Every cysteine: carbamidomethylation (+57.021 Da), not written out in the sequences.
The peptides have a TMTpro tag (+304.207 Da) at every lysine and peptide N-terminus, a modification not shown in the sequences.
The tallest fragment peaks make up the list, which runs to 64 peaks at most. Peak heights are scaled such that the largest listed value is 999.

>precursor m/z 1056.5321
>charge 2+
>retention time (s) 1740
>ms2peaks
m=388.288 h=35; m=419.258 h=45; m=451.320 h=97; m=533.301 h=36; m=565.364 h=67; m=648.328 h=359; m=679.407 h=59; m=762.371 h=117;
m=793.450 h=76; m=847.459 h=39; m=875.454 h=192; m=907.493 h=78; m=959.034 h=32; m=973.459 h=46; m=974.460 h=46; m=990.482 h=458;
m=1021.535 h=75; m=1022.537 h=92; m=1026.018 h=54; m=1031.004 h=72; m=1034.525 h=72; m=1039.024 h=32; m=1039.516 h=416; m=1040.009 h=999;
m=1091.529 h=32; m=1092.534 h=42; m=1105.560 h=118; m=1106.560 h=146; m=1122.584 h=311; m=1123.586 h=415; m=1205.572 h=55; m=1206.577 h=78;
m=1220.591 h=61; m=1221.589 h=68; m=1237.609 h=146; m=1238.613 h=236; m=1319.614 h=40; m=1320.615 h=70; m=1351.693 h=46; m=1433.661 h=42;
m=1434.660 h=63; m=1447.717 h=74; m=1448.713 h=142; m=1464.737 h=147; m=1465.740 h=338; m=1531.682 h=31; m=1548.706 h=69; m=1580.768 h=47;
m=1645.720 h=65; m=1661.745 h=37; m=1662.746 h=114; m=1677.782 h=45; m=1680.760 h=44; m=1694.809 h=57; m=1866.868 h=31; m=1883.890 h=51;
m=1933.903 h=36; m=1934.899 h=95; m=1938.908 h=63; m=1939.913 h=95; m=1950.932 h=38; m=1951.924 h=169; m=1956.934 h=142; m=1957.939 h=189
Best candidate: NNDNIDTNNNNNK
Probability: 99%
Next best: -
Calculated mass: 2111.0489 Da | Bonds covered: 12 of 12 | Residues the ladder does not order: none
Annotation:
451.320	y1 +K
565.364	y2 +N
679.407	y3 +N
793.450	y4 +N
907.493	y5 +N
1021.535	y6 +N
1122.584	y7 +T
1237.609	y8 +D
1464.737	y10 +NI
419.258	b1 +N
533.301	b2 +N
648.328	b3 +D
762.371	b4 +N
875.454	b5 +I
990.482	b6 +D
1091.529	b7 +T
1205.572	b8 +N
1319.614	b9 +N
1433.661	b10 +N
1661.745	b12 +NN
1105.560	y7-NH3
1220.591	y8-NH3
1447.717	y10-NH3
973.459	b6-NH3
847.459	a5
974.460	b6-NH3 M+1
1022.537	y6 M+1
1092.534	b7 M+1
1106.560	y7-NH3 M+1
1123.586	y7 M+1
1206.577	b8 M+1
1221.589	y8-NH3 M+1
1434.660	b10 M+1

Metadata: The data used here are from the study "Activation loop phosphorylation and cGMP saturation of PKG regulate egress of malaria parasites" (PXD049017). The sample was taken from Plasmodium falciparum 3D7. Experimental condition: strain: 3D7; material: schizonts; treatment: compound 2 for 2 h then washout for 15 min; extract: phosphopeptides (SMOAC TiO2 and Fe-NTA), high pH reversed-phase fraction; tmt mix: PKG-GFP control, pkg T695A and pkg T695E lines (rapamycin treated), 3 biological x 2 technical replicates; fraction: 4. Digestion enzyme: trypsin. Setup: Orbitrap Eclipse, CID.